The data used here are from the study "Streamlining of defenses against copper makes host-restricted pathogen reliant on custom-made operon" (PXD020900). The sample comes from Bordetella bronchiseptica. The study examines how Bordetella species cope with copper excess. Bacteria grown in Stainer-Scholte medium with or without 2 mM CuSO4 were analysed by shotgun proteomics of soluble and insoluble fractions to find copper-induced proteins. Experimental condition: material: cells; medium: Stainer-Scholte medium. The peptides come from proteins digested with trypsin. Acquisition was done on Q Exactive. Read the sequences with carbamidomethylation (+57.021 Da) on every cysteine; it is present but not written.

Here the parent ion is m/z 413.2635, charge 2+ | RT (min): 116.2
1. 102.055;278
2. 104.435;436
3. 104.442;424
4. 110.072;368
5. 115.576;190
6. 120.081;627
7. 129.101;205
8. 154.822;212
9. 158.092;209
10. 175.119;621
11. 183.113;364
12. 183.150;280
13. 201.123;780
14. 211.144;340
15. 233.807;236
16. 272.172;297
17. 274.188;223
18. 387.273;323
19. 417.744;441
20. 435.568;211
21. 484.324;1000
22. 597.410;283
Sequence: EVLPIVR
Chance of being right: 99%
Runners-up: none found
Intensity explained: 52%
Bond coverage: 5 of 6
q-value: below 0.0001
From protein: D-amino-acid transaminase (L490_5025, A0ABR4RG62)
Observed mass: 824.512 Da
Residues the ladder does not order: E1-V2
Ion assignments: 175.12 y1, 274.19 y2, 387.27 y3, 484.32 y4, 597.41 y5, 158.09 y1-NH3, 102.06 a1, 201.12 a2, 183.15 int(LP-CO), 211.14 int(LP)